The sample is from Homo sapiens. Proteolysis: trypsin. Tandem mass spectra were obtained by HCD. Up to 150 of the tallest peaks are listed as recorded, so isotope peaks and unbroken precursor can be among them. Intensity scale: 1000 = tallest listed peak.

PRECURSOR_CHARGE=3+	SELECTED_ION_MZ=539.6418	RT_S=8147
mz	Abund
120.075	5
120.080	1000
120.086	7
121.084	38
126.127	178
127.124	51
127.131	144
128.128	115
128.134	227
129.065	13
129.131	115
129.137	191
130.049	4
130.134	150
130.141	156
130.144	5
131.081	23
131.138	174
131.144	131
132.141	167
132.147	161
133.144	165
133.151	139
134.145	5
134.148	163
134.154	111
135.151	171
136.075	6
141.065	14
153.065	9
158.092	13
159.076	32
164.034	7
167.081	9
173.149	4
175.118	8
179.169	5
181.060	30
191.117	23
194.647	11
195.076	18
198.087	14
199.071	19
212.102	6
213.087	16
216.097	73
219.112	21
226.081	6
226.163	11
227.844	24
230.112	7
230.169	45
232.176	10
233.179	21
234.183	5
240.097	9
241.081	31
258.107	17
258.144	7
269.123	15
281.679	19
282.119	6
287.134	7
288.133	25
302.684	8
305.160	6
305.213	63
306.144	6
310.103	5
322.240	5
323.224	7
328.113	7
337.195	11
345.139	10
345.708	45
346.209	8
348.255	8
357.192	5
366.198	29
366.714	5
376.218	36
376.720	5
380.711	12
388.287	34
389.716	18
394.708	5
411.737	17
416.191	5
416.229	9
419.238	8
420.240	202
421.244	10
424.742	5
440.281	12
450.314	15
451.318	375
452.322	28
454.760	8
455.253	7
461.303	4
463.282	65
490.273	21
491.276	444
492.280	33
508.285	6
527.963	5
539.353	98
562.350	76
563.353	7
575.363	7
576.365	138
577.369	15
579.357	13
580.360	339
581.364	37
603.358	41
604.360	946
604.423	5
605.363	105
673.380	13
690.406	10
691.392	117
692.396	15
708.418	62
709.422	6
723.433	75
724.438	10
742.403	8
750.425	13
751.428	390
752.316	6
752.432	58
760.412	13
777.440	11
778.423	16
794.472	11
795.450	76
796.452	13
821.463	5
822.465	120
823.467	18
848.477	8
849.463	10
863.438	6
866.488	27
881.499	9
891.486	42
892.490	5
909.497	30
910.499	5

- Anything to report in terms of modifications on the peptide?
  Yes. Mods: a TMTpro tag on the N-terminus and a TMTpro tag on K9.

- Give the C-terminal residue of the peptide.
  Lysine [K].

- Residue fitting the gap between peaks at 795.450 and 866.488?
  Difference 71.038, in line with alanine (A) (residue mass 71.037).

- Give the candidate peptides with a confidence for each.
  (tmtpro)-DALFASQEK(tmtpro)
Reliability: very high

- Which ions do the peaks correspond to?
  imm F: 120.080
b3: 604.360
b2: 491.276
b4: 751.428
y1: 451.318
y2: 580.360
tag reporter: 128.134
b1: 420.240
tag reporter: 129.137
tag reporter: 126.127
tag reporter: 131.138
tag reporter: 135.151
tag reporter: 132.141
tag reporter: 133.144
tag reporter: 134.148
tag reporter: 132.147
tag reporter: 130.141
tag reporter: 130.134
tag reporter: 127.131
tag reporter: 133.151
a3: 576.365
tag reporter: 131.144
b5: 822.465
y3-NH3: 691.392
tag reporter: 129.131
tag reporter: 128.128
tag reporter: 134.154
b3 isotope: 605.363
y2-H2O: 562.350
y4: 795.450
a4: 723.433
internal SQ: 216.097
a2: 463.282
whole tag: 305.213
y3: 708.418
b4 isotope: 752.432
tag reporter: 127.124
y3-H2O++: 345.708
b6-H2O: 891.486
imm F isotope: 121.084
y2 isotope: 581.364
y7+++: 376.218
b2 isotope: 492.280
internal AS: 159.076
b6: 909.497
y1 isotope: 452.322
y5: 866.488
internal FAS-H2O: 288.133
internal FA-CO: 191.117
internal AS-CO: 131.081
internal FA: 219.112
y2-H2O++: 281.679
y4-NH3++: 389.716
b5 isotope: 823.467
internal QE: 258.107
y4-NH3: 778.423
y3-NH3 isotope: 692.396
internal ASQ-H2O: 269.123
a3 isotope: 577.369
internal AS-H2O: 141.065
internal SQ-H2O: 198.087
y4 isotope: 796.452
a5: 794.472
y1++: 226.163
y4-H2O: 777.440
y3-H2O: 690.406
a4 isotope: 724.438
internal SQE: 345.139
b1 isotope: 421.244
y5-NH3: 849.463
a6: 881.499
internal QE-H2O: 240.097
y3-H2O++ isotope: 346.209
y5-H2O: 848.477
internal QE-CO: 230.112
y2-H2O isotope: 563.353
internal ASQ: 287.134
y3 isotope: 709.422
internal FAS: 306.144
b6 isotope: 910.499
y5-H2O++: 424.742
b6-H2O isotope: 892.490
tag reporter: 134.145
tag reporter: 130.144